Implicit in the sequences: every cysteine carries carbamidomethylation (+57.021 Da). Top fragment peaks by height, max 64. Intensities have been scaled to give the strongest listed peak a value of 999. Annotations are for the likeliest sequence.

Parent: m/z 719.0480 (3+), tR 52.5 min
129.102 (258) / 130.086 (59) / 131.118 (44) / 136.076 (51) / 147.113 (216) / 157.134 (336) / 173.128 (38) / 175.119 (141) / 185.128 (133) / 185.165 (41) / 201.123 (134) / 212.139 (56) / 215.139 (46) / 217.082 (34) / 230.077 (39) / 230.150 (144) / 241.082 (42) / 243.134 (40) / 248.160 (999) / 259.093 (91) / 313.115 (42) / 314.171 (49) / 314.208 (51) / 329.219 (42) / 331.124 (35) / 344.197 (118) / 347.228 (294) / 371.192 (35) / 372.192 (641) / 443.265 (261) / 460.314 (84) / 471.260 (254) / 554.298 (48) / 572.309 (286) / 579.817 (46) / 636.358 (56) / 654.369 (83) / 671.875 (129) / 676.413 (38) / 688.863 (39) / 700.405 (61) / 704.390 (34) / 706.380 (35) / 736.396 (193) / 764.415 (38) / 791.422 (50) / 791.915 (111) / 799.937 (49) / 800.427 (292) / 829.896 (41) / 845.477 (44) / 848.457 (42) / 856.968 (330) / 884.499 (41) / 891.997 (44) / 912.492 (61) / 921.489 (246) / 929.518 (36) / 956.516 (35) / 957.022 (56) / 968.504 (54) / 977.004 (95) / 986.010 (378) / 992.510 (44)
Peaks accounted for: y1 (175.119), y9^2+ (579.817), y10^2+ (636.358), y11^2+ (671.875), y12^2+ (736.396), y13^2+ (800.427), y14^2+ (856.968), y15^2+ (921.489), y16^2+ (986.010), b2 (185.128), b3 (314.171), y7-NH3^2+ (471.260), y13-H2O^2+ (791.422), y13-NH3^2+ (791.915), y14-NH3^2+ (848.457), y15-H2O^2+ (912.492), y16-H2O^2+ (977.004), a2 (157.134), int ELQ (371.192)
Candidate sequences:
* ALEELQEALAEKEELRQR (0.99)
Elemental formula: C91H155N27O33
Monoisotopic mass: 2154.1281 Da
Explained intensity: 37%
Source protein: Protein Hook homolog 1 (HOOK1, Q9UJC3)
Organism: Homo sapiens
Neutral mass: 2154.122 Da
Order not fixed by the main ion series: A1-L2, A10-Q17

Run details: The analysed material came from Homo sapiens. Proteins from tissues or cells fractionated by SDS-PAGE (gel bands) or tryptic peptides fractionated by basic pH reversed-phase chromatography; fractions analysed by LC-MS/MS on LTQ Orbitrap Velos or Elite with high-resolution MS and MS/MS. The enzyme used for digestion was trypsin. Dissociation method: HCD.